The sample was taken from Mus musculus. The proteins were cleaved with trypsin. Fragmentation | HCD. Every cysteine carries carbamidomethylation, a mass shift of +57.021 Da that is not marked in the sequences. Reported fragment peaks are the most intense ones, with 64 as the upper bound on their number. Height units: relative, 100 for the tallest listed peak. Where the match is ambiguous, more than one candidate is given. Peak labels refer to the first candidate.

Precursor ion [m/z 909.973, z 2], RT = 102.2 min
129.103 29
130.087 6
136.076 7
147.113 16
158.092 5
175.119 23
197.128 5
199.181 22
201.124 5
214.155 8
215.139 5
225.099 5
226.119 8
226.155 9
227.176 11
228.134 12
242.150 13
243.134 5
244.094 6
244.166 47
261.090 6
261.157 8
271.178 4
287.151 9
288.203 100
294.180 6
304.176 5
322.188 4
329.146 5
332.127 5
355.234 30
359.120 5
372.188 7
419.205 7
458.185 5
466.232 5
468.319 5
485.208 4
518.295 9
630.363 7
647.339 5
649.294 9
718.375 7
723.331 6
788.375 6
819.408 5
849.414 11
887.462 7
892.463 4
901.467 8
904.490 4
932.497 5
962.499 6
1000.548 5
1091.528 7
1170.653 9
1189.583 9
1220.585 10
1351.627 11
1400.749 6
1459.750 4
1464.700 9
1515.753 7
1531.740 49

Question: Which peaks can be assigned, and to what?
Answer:
mz,ion
175.119,y1 +R
288.203,y2 +L
630.363,y5 +IND
887.462,y7 +QE
1000.548,y8 +I
1170.653,y10 +GL
1400.749,y12 +TE
1515.753,y13 +D
304.176,b2 +FR
419.205,b3 +D
649.294,b5 +TE
819.408,b7 +GL
932.497,b8 +I
1189.583,b10 +QE
1531.740,b13 +IND
158.092,y1-NH3
271.178,y2-NH3
287.151,b2-NH3
904.490,a8
901.467,prec-NH3++
199.181,internal-LI-CO
214.155,internal-IQ-CO
215.139,internal-EI-CO
227.176,internal-LI
228.134,internal-IN
242.150,internal-IQ
243.134,internal-EI
355.234,internal-LIQ

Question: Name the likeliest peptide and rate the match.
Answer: {"FRDTEGLIQEINDLR": "high"}

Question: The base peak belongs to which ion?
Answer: That peak, m/z 288.203, is y2: the last 2 residues (LR), charge 1+.

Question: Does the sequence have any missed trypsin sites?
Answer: After R2; 1 in total.

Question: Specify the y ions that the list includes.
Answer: y1, y2, y5, y7, y8, y10, y12 and y13.